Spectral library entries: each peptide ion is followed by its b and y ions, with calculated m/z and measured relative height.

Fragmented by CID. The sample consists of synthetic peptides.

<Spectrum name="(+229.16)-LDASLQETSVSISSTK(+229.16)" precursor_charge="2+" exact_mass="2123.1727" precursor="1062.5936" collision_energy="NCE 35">
<x>343.254 376.276 458.281 477.323 529.318 564.355 569.829 616.350 634.351 651.387 698.380 729.434 754.922 764.472 833.957 851.504 857.493 950.572 986.536 1037.604 1087.583 1138.652 1174.615 1267.694 1273.684 1360.716 1395.753 1473.800 1508.837 1560.832 1595.869 1647.864 1666.906 1748.911 1781.933</x>
<intensity>14 18 27 16 12 26 2 18 1 71 1 17 2 25 8 100 53 29 51 45 25 59 19 48 20 18 7 5 3 8 3 2 7 3 14</intensity>
<label>"b1" "y1" "b2" "y2" "b3" "y3" "y9++" "b4" "y10++" "y4" "y11++" "b5" "y12++" "y5" "y14++" "y6" "b6" "y7" "b7" "y8" "b8" "y9" "b9" "y10" "b10" "b11" "y11" "b12" "y12" "b13" "y13" "b14" "y14" "b15" "y15"</label>
</Spectrum>

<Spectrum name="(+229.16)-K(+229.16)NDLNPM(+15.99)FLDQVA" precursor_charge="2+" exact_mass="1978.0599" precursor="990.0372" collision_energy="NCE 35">
<x>570.843 587.428 644.360 701.471 717.894 774.436 816.498 831.950 895.979 929.582 936.450 945.513 1043.625 1163.577 1287.713 1434.781 1547.866 1662.893</x>
<intensity>2 3 9 2 21 16 28 84 88 12 26 100 50 3 5 3 2 2</intensity>
<label>"b6++" "b1" "b7++" "b2" "b8++" "b9++" "b3" "b10++" "b11++" "b4" "y8" "b12++" "b5" "y10" "b7" "b8" "b9" "b10"</label>
</Spectrum>

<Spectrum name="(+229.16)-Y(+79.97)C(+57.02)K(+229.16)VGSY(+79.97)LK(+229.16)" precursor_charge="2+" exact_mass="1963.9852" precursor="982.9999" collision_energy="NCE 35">
<x>376.276 473.200 489.360 545.282 617.309 633.231 666.888 732.389 738.824 746.904 795.366 819.422 876.443 975.511 990.488 1089.557 1146.578 1332.769 1476.640 1492.800 1589.724</x>
<intensity>44 13 13 4 1 6 2 13 6 7 6 36 100 3 3 89 9 6 10 9 35</intensity>
<label>"y1" "b1" "y2" "b4++" "b6++" "b2" "y7++" "y3" "b7++" "y8++" "b8++" "y4" "y5" "y6" "b3" "b4" "b5" "y7" "b7" "y8" "b8"</label>
</Spectrum>

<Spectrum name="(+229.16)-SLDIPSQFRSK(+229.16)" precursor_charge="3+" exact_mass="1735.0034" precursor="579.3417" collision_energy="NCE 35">
<x>317.202 376.276 430.286 447.772 463.308 539.814 545.313 596.356 637.359 653.869 658.397 710.411 842.482 970.541 1078.621</x>
<intensity>2 2 2 1 6 4 42 100 2 2 10 4 1 1 2</intensity>
<label>"b1" "y1" "b2" "y5++" "y2" "y7++" "b3" "y8++" "b9++" "y9++" "b4" "y10++" "b6" "b7" "y7"</label>
</Spectrum>

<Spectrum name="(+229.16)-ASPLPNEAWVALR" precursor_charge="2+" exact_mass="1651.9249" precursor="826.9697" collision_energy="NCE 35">
<x>288.203 301.207 358.216 359.240 388.239 458.309 485.292 528.285 584.827 598.376 633.354 644.388 676.870 695.429 715.425 809.472 844.468 938.514 958.510 1009.552 1055.563 1168.647 1195.631 1265.700 1294.699 1352.732 1365.736 1478.820</x>
<intensity>2 26 4 10 51 5 6 2 4 70 2 9 5 2 41 19 6 23 5 26 96 11 12 100 8 41 9 29</intensity>
<label>"y2" "b1" "y6++" "y3" "b2" "y4" "b3" "y9++" "y10++" "b4" "y11++" "y5" "y12++" "b5" "y6" "b6" "y7" "b7" "y8" "b8" "y9" "y10" "b9" "y11" "b10" "y12" "b11" "b12"</label>
</Spectrum>

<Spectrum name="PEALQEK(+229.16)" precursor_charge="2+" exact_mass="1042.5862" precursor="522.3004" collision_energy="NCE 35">
<x>227.103 298.140 373.734 376.276 409.253 411.224 473.774 505.318 539.282 633.377 668.325 746.461 817.498 946.541</x>
<intensity>31 50 3 61 13 34 5 99 17 100 17 33 58 4</intensity>
<label>"b2" "b3" "y4++" "y1" "y5++" "b4" "y6++" "y2" "b5" "y3" "b6" "y4" "y5" "y6"</label>
</Spectrum>